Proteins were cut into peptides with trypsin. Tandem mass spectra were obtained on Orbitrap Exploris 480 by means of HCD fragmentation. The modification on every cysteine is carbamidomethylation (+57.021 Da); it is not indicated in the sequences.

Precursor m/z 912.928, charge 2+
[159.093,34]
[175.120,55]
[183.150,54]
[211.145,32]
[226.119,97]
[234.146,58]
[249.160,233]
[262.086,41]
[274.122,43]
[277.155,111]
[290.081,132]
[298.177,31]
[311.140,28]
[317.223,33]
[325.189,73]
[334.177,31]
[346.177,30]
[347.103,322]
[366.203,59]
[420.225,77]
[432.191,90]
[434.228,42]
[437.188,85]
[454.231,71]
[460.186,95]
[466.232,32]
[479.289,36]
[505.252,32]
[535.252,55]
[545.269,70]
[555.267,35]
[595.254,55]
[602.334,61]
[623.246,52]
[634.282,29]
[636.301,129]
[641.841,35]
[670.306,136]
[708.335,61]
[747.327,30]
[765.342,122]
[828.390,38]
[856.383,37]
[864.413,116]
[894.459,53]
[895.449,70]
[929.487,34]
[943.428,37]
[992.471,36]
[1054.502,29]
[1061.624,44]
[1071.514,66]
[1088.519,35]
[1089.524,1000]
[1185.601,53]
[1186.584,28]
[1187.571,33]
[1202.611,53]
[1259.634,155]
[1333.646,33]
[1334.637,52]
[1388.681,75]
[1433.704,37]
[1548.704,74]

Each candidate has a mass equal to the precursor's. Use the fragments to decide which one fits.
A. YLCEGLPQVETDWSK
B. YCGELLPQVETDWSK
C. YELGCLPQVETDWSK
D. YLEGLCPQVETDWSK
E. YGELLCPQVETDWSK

A, which is YLCEGLPQVETDWSK.

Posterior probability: 99%
Assignments: 159.09 = imm. W | 183.15 = LP-CO internal | 211.15 = LP internal | 226.12 = PQ internal | 234.15 = y2 | 249.16 = a2 | 262.09 = CE-CO internal | 274.12 = LC internal | 277.16 = b2 | 290.08 = CE internal | 325.19 = PQV internal | 347.10 = CEG internal | 420.23 = y3 | 437.19 = b3 | 454.23 = PQVE internal | 460.19 = LCEG internal | 535.25 = y4 | 545.27 = y9++ | 595.25 = a5 | 623.25 = b5 | 636.30 = y5 | 670.31 = PQVETD internal | 747.33 = y6-H2O | 765.34 = y6 | 864.41 = y7 | 943.43 = b8-H2O | 992.47 = y8 | 1071.51 = y9-H2O | 1089.52 = y9 | 1202.61 = y10 | 1259.63 = y11 | 1388.68 = y12 | 1548.70 = y13